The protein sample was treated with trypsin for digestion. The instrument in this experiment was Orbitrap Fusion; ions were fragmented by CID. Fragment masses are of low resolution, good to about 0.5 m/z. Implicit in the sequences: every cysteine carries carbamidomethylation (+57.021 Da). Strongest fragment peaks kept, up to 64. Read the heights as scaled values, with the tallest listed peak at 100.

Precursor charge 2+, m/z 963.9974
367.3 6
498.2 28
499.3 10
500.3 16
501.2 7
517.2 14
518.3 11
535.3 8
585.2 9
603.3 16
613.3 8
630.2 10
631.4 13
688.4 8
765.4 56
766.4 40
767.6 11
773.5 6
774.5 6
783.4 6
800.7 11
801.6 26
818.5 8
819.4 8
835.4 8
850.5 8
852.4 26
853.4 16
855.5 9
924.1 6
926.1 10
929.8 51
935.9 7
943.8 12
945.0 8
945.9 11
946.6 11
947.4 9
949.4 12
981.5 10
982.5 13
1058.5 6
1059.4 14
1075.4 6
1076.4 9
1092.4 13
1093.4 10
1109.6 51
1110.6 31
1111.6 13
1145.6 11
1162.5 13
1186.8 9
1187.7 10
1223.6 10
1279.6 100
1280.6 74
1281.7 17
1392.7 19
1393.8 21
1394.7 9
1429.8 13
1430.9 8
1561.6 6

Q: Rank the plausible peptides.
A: SLGNYIGIQESPGIMYGK
Assignment confidence: 99%
Lower-ranked matches: none in contention

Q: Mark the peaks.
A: y3 (367.3), y4 (498.2), y7 (765.4), y8 (852.4), y9 (981.5), y10 (1109.6), y12 (1279.6), y13 (1392.7), b5 (535.3), b8 (818.5), b9 (946.6), b10 (1075.4), b11 (1162.5), b14 (1429.8), b5-H2O (517.2), b6-H2O (630.2), b7-NH3 (688.4), b10-NH3 (1058.5), b6-NH3 or y12-H2O 2+ (631.4), y8-NH3 or y15 2+ (835.4), y4 isotope (499.3), y8 isotope (853.4), y10 isotope (1110.6), y12 isotope (1280.6), b14 isotope (1430.9)

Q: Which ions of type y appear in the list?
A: y3, y4, y7, y8, y9, y10, y12 and y13.

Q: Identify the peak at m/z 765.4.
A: m/z 765.4 = y7; the last 7 residues (PGIMYGK), charge 1+.

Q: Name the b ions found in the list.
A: b5, b8, b9, b10, b11 and b14.